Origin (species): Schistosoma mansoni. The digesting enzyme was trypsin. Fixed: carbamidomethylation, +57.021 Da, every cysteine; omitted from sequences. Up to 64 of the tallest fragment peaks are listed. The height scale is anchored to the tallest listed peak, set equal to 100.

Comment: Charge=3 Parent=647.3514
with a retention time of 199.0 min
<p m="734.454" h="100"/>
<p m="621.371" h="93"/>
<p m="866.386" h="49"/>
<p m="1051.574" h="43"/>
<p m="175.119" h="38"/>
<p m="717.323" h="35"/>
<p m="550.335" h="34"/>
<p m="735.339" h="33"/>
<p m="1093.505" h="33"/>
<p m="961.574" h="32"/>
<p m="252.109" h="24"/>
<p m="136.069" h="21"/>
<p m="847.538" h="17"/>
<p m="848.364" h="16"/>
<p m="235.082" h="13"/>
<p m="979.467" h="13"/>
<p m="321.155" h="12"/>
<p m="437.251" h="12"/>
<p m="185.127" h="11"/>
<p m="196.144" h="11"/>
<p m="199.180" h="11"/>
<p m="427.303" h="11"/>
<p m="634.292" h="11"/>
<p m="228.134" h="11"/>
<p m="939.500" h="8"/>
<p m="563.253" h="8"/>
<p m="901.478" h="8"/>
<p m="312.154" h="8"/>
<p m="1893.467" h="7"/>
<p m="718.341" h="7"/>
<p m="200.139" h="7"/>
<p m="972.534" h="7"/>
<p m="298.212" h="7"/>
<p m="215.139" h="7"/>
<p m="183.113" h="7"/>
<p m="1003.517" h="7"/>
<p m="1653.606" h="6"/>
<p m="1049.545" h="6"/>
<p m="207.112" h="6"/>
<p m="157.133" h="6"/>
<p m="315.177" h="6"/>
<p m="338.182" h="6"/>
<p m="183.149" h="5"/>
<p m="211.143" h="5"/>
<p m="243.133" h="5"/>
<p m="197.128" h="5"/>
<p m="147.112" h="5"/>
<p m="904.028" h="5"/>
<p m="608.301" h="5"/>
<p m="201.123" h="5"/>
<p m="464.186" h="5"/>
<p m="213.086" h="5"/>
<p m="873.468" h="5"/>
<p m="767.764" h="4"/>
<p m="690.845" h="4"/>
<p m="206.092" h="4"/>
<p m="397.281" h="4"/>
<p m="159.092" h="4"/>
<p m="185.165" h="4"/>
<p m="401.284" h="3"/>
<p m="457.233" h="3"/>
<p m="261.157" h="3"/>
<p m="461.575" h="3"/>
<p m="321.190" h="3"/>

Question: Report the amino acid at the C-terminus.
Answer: That is arginine (R).

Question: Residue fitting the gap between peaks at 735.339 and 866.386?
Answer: The step is 131.047; methionine (M) has residue mass 131.040 and matches it.

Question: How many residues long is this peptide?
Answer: Peptide length = 17 residues.

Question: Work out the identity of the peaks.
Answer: 157.133 = internal LA-CO, 175.119 = y(1), 185.127 = internal LA, 200.139 = internal LN-CO, 213.086 = internal PD, 228.134 = internal LN, 235.082 = b(2)-NH3, 252.109 = b(2), 298.212 = internal ILA, 312.154 = internal PDV, 321.155 = y(2)-NH3, 338.182 = y(2), 397.281 = internal LALV, 437.251 = y(3), 464.186 = b(4), 550.335 = y(4), 563.253 = b(5), 621.371 = y(5), 634.292 = b(6), 717.323 = b(7)-H2O, 734.454 = y(6), 735.339 = b(7), 847.538 = y(7), 848.364 = b(8)-H2O, 866.386 = b(8), 961.574 = y(8), 979.467 = b(9), 1093.505 = b(10)

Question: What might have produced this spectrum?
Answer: NHPDVATMLNILALVYR
Confidence: 0.99